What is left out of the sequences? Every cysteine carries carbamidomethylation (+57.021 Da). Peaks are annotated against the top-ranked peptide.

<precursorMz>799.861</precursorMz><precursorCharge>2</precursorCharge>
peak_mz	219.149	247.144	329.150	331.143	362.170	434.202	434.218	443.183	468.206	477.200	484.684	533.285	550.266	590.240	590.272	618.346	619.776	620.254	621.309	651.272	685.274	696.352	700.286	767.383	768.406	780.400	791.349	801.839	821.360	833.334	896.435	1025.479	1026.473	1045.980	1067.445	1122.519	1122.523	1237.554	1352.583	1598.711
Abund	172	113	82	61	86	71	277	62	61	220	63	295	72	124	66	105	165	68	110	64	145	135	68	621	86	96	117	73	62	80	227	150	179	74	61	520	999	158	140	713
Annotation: 434.218: y3 +MQR, 533.285: y4 +V, 696.352: y5 +Y, 767.383: y6 +A, 896.435: y7 +E, 1025.479: y8 +E, 1122.523: y9 +P, 1237.554: y10 +D, 1352.583: y11 +D, 247.144: b2 +FV, 362.170: b3 +D, 477.200: b4 +D, 685.274: b6-H2O, 219.149: a2, 791.349: prec-NH3++, 1598.711: prec
Match: FVDDPEEAYVMQR (confidence 99%)
Modified residues: none | Formula: C70H103N17O24S | Monoisotopic mass: 1597.7083 Da | Share of listed intensity explained: 65% | Backbone bonds with an ion: 9 of 12 | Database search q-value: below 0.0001 | Source protein: Ubiquinone biosynthesis protein coq4, mitochondrial (coq4, O94453) | Residues: 157-169 | Observed mass: 1597.707 Da | Residues whose order the peaks leave open: F1-V2, M11-R13

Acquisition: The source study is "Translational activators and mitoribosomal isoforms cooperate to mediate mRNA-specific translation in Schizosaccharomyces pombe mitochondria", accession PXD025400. Sampled organism(s): Schizosaccharomyces pombe 927. Conditions of this sample: material: mitochondria; extract: anti-cMyc immunoprecipitate. The enzyme used for digestion was trypsin. Instrument used: timsTOF Pro.